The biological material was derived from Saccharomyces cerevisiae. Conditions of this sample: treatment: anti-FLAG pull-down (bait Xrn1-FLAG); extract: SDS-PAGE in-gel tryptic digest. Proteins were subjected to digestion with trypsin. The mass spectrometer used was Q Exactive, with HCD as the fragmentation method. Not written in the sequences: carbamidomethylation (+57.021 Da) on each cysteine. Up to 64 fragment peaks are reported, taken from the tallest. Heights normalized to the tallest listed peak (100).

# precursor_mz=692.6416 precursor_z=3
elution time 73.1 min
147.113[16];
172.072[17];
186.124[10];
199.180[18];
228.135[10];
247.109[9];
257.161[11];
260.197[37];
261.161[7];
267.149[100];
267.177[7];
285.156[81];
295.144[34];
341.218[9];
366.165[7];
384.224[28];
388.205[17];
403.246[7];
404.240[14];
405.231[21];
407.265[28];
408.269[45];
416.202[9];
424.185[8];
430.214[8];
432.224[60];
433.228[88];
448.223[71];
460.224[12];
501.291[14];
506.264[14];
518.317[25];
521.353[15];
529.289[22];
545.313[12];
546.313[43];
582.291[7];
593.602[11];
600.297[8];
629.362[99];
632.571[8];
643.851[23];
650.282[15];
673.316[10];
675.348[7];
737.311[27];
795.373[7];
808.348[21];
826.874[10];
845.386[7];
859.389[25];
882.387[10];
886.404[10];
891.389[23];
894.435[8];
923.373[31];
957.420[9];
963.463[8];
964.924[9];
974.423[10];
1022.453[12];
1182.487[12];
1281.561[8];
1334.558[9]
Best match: FFEENKVCVDASSDPM(+15.99)GK [confident, 99%]
Mods: oxidation on M16 | Elemental formula: C88H134N22O32S2 | Theoretical neutral mass: 2074.8976 Da | Precursor error: +2.6 ppm | Share of listed intensity explained: 38% | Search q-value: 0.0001 | Protein: Nucleolar pre-ribosomal-associated protein 1 (URB1, P34241) | Measured neutral mass: 2074.903 Da | Residues the ladder does not order: E4-K6, S13-D14, P15-G17
Ion assignments: [(267.149, "a2"), (448.223, "y4"), (295.144, "b2"), (923.373, "y9"), (384.224, "y4-CH4SO"), (737.311, "y7"), (859.389, "y16-CH4SO^2+"), (891.389, "y16^2+"), (808.348, "y8"), (388.205, "int KVC"), (147.113, "y1"), (650.282, "y6"), (1022.453, "y10"), (1182.487, "y11"), (673.316, "y7-CH4SO"), (882.387, "y16-H2O^2+"), (186.124, "y2-H2O"), (826.874, "y15^2+"), (964.924, "y17^2+"), (424.185, "b3"), (430.214, "y4-H2O"), (1281.561, "y12"), (894.435, "b7"), (795.373, "b6")]